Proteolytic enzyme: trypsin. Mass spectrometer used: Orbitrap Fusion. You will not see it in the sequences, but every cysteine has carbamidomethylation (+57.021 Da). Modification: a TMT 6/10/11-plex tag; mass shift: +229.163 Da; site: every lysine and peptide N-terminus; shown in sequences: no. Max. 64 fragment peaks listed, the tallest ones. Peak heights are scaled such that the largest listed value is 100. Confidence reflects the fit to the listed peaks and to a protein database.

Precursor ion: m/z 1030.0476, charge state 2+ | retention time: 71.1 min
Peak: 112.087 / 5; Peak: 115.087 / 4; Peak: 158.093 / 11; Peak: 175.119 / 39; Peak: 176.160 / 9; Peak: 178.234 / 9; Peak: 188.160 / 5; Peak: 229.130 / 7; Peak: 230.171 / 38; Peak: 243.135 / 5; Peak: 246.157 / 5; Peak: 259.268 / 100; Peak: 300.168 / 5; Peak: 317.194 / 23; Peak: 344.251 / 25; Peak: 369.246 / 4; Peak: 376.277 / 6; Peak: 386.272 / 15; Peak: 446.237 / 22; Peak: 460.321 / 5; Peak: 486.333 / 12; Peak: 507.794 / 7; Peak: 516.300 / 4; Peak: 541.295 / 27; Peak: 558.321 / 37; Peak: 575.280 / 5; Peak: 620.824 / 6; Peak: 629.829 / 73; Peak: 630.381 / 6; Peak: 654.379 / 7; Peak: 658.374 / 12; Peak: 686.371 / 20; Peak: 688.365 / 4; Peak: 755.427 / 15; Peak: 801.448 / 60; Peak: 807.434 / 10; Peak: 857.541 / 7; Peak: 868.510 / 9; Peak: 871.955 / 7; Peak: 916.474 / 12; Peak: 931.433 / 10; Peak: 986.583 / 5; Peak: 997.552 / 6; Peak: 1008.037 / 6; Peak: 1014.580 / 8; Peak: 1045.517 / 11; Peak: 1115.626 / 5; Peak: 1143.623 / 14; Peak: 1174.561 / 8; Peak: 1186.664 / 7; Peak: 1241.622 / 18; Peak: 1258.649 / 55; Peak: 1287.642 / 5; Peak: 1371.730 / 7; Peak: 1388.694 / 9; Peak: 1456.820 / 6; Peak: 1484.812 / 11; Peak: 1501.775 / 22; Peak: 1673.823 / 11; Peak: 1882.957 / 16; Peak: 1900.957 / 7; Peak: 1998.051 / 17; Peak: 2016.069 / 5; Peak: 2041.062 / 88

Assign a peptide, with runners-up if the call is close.
RGDITIEEDLIEEAAR
Estimated confidence: near certain
Also possible: none in contention

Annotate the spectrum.
y1 = 175.119, y2 = 246.157, y3 = 317.194, y4 = 446.237, y5 = 575.280, y6 = 688.365, y7 = 801.448, y8 = 916.474, y9 = 1045.517, y10 = 1174.561, y11 = 1287.642, y12 = 1388.694, y13 = 1501.775, y15 = 1673.823, b1 = 386.272, b3 = 558.321, b7 = 1014.580, b8 = 1143.623, b9 = 1258.649, b9++ = 629.829, b10 = 1371.730, b10++ = 686.371, b11 = 1484.812, b12++ = 807.434, b13++ = 871.955, y1-NH3 = 158.093, y2-NH3 = 229.130, y3-NH3 = 300.168, b3-NH3 = 541.295, b4-NH3 = 654.379, b5-NH3 = 755.427, b6-NH3 = 868.510, b7-NH3 = 997.552, b9-NH3 = 1241.622, b9-H2O++ = 620.824, a7 = 986.583, a8 = 1115.626, a11 = 1456.820, int. IE = 243.135, R-NH3 immonium = 112.087, whole tag = 230.171

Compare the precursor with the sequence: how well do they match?
That is an error of +0.5 ppm, since the calculated m/z is 1030.0471.

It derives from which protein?
Phenylalanine--tRNA ligase beta subunit (pheT, P17922), residues 460 to 475.

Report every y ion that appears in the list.
y1, y2, y3, y4, y5, y6, y7, y8, y9, y10, y11, y12, y13 and y15.